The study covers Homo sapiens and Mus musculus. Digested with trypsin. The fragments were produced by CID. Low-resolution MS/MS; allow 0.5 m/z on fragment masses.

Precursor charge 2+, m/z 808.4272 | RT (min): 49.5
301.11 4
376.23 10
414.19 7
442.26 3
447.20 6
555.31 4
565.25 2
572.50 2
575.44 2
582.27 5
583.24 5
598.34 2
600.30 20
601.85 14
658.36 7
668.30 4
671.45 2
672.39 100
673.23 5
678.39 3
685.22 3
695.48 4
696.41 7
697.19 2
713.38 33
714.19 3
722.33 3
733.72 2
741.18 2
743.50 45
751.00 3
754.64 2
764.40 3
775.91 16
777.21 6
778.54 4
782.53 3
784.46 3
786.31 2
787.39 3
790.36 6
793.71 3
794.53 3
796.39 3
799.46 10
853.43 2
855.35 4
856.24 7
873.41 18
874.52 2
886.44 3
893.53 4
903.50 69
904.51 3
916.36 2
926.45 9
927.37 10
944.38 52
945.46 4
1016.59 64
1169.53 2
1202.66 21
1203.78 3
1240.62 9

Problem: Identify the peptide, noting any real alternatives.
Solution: DGQLWLC(+57.02)APQAK(+229.16)
Match probability: 99%

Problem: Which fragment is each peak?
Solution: 301.11 = b3, 376.23 = y1, 414.19 = b4, 447.20 = y2, 575.44 = y3, 582.27 = b5-H2O, 583.24 = b5-NH3, 600.30 = b5, 601.85 = y8^2, 658.36 = y9^2, 672.39 = y4, 673.23 = y4 isotope, 696.41 = b6-NH3, 713.38 = b6, 714.19 = b6 isotope, 743.50 = y5, 751.00 = y11^2, 799.46 = p-H2O^2, 855.35 = b7-H2O, 873.41 = b7, 874.52 = b7 isotope, 886.44 = y6-NH3, 903.50 = y6, 904.51 = y6 isotope, 926.45 = b8-H2O, 927.37 = b8-NH3, 944.38 = b8, 945.46 = b8 isotope, 1016.59 = y7, 1169.53 = b10, 1202.66 = y8, 1203.78 = y8 isotope, 1240.62 = b11

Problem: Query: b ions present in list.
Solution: b3, b4, b5, b6, b7, b8, b10 and b11.